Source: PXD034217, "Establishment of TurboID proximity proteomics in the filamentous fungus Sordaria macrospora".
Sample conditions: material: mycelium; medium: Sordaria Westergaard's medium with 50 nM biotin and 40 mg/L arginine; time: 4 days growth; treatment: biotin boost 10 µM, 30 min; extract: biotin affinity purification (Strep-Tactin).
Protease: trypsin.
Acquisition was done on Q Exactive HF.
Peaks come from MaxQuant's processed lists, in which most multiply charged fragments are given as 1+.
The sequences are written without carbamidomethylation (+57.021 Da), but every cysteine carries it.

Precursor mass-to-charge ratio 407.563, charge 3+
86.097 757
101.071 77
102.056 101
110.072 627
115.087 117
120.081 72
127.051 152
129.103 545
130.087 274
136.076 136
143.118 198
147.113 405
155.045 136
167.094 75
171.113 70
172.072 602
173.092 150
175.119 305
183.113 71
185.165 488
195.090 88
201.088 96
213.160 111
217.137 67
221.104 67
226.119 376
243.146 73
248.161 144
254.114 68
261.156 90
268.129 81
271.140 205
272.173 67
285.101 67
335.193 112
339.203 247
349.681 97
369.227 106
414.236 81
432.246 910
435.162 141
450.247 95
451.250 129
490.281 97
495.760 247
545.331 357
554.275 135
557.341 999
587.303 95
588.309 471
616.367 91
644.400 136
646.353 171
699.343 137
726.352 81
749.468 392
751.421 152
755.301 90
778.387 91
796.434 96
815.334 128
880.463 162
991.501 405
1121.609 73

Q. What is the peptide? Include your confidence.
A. VLQEGHPATLR (firm, 99%)

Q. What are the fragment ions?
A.
* 557.34 = y5
* 86.10 = Imm-L/I
* 110.07 = Imm-H
* 185.17 = a2
* 991.50 = y9-NH3
* 175.12 = y1
* 495.76 = y9-H2O++
* 880.46 = y8
* 751.42 = y7
* 213.16 = b2
* 102.06 = Imm-E
* 101.07 = Imm-Q
* 1121.61 = y10

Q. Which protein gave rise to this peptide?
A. Cytoskeleton assembly control protein SLA2 (SMACR_05400, A0A8S8ZMF4), residues 78 to 88.